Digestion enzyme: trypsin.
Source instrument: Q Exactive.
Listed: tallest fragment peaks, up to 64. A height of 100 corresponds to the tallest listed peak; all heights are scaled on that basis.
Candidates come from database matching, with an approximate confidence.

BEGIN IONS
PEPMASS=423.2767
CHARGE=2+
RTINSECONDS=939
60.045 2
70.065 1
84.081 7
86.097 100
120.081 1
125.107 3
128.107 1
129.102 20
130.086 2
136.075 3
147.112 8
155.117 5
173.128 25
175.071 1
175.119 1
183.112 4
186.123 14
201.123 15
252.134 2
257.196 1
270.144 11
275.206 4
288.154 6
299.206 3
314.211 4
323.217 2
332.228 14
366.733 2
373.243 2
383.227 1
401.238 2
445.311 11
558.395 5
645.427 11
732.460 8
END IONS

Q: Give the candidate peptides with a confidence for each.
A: LSSLLGKK
Confidence in the match: 0.99

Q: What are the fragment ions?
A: 86.097 = immonium L/I; 173.128 = a2; 129.102 = y1-H2O; 201.123 = b2; 332.228 = y3; 186.123 = internal GK; 270.144 = b3-H2O; 445.311 = y4; 645.427 = y6; 732.460 = y7; 147.112 = y1; 84.081 = immonium K-NH3; 288.154 = b3; 558.395 = y5; 275.206 = y2; 314.211 = y6-H2O++; 183.112 = b2-H2O; 299.206 = internal LGK; 130.086 = y1-NH3; 60.045 = immonium S; 366.733 = y7++; 373.243 = a4; 401.238 = b4; 323.217 = y6++; 257.196 = y2-H2O; 383.227 = b4-H2O; 175.071 = internal SS

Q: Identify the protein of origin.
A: mitogen-activated protein kinase kinase kinase (MAP3K5, A0A8C0M897), residues 451 to 458.

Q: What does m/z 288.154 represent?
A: m/z 288.154 = b3; the first 3 residues (LSS), charge 1+.

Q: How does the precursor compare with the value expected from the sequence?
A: We calculate m/z 423.2764, so the error is +0.8 ppm.